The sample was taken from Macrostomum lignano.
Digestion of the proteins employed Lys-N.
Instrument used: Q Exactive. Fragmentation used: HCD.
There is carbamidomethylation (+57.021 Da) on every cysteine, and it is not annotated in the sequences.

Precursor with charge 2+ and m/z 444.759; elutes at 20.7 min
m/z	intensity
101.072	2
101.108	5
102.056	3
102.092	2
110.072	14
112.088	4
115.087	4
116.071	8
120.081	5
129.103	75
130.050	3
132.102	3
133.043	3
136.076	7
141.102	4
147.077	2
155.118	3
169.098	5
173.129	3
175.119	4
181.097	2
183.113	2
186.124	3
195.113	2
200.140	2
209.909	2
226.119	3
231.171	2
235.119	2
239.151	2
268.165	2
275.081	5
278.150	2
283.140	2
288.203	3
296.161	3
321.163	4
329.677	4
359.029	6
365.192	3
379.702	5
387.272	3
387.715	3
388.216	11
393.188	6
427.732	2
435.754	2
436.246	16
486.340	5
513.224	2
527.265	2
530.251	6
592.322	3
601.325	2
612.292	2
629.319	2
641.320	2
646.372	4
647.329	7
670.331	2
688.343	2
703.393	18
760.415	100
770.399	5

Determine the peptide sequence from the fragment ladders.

The 2+ precursor at m/z 444.759 corresponds to a neutral mass of 887.503 Da.

y ladder from the C-terminus, baseline water + proton = 19.018:
y1 132.102: +113.084 = L/I
y2 231.171: +99.069 = V
y3 387.272: +156.101 = R
y4 486.340: +99.068 = V
y5 646.372: +160.032 = C(+57.02)
y6 703.393: +57.021 = G
y7 760.415: +57.022 = G
What remains between the final y ion and the whole peptide (MH+)? 128.10 = K

Assigned peptide KGGCVRVL, theoretical mass 887.501 Da. The mass differences alone cannot distinguish L from I.

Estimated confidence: high, 99%
Marked peaks:
y7	760.415
y6	703.393
parent-NH3²⁺	436.246
b2-NH3	169.098
int(GGC)	275.081
y4	486.340
a1	101.108
b6²⁺	329.677
imm(R-NH3)	112.088
y5	646.372
b6-NH3²⁺	321.163
y3	387.272
imm(C(cam))	133.043
y1	132.102
b2	186.124
b3-NH3	226.119
parent-H2O²⁺	435.754
b6-NH3	641.320
y2	231.171